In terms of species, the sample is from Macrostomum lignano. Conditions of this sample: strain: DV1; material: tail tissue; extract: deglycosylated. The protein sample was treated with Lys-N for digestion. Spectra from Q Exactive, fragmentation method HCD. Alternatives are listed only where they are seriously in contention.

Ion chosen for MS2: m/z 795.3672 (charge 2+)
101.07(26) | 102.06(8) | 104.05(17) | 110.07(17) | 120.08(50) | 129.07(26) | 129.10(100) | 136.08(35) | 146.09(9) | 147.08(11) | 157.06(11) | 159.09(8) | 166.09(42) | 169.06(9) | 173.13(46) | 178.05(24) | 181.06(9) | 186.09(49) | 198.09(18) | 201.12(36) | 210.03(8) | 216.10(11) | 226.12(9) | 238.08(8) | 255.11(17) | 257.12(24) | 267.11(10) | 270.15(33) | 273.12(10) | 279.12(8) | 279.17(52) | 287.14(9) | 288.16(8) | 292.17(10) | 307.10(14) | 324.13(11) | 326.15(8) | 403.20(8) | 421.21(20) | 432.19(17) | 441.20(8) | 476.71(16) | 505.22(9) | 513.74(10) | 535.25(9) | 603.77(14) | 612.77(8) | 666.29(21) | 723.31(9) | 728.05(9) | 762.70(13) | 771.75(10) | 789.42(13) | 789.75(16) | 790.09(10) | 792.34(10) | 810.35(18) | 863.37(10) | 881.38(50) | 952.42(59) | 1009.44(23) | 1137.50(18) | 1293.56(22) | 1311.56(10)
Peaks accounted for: 166.09 is y1; 279.17 is y2; 292.17 is b2; 421.21 is b3; 535.25 is b5; 666.29 is b6; 723.31 is b7; 810.35 is b8; 881.38 is b9; 441.20 is b9++; 952.42 is b10; 476.71 is b10++; 1009.44 is b11; 505.22 is b11++; 1137.50 is b12; 612.77 is b13++; 1311.56 is b14; 403.20 is b3-H2O; 792.34 is b8-H2O; 863.37 is b9-H2O; 432.19 is b9-H2O++; 603.77 is b13-H2O++; 1293.56 is b14-H2O; 129.07 is AG internal; 173.13 is SL-CO internal; 186.09 is GQ internal; 198.09 is QS-H2O internal; 201.12 is SL internal; 216.10 is QS internal; 255.11 is GQS-H2O internal; 257.12 is AGQ internal; 270.15 is SSL-H2O internal; 273.12 is GQS internal; 287.14 is GSAA internal; 288.16 is SSL internal; 101.07 is Q immonium; 102.06 is E immonium; 104.05 is M immonium; 120.08 is F immonium; 136.08 is Y immonium
Match: KYEGGMGSAAGQSSLF
Reliability: confident
Other candidates: none close
PTMs: none; Chemical formula: C68H104N18O24S; Monoisotopic mass: 1588.7192 Da; Bond coverage: 13 of 15; Protein: Fructose-bisphosphate aldolase (A0A1I8GQU2); Protein's organism: Macrostomum lignano; Neutral mass: 1588.720 Da